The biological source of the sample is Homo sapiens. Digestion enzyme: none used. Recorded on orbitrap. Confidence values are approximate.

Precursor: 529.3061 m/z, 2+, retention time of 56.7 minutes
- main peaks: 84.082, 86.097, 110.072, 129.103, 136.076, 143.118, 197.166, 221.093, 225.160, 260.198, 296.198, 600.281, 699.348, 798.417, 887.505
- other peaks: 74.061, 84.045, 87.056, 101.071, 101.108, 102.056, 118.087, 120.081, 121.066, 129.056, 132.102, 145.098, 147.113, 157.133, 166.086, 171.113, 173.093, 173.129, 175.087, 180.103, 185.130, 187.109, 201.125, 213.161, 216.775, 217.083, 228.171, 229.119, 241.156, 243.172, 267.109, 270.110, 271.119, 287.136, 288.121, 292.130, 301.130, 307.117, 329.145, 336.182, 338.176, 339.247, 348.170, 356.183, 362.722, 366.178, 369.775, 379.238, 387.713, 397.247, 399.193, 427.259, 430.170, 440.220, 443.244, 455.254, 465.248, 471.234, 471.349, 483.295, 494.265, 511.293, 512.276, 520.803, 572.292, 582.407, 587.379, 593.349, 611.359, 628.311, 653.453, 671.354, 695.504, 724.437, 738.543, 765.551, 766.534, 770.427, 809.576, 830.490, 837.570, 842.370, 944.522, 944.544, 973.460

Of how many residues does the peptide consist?
A total of 9 residues.

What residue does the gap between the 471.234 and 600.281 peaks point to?
The match is glutamate (E): gap 129.047, residue mass 129.043.

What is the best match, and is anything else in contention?
* GLYHEVVKL (prob. 0.99)

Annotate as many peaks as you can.
* 86.10 = imm. L/I
* 699.35 = b6
* 798.42 = b7
* 84.08 = imm. K-17
* 136.08 = imm. Y
* 143.12 = a2
* 600.28 = b5
* 887.51 = y7
* 260.20 = y2
* 110.07 = imm. H
* 132.10 = y1
* 171.11 = b2
* 671.35 = a6
* 770.43 = a7
* 724.44 = y6
* 362.72 = y6^2
* 465.25 = int. HEVV
* 471.23 = b4
* 587.38 = y5
* 366.18 = int. HEV
* 443.24 = a4
* 243.17 = y2-17
* 102.06 = imm. E
* 348.17 = int. HEV-18
* 84.05 = imm. E-18
* 101.11 = imm. K

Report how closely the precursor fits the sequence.
+0.8 ppm, based on a calculated m/z of 529.3057.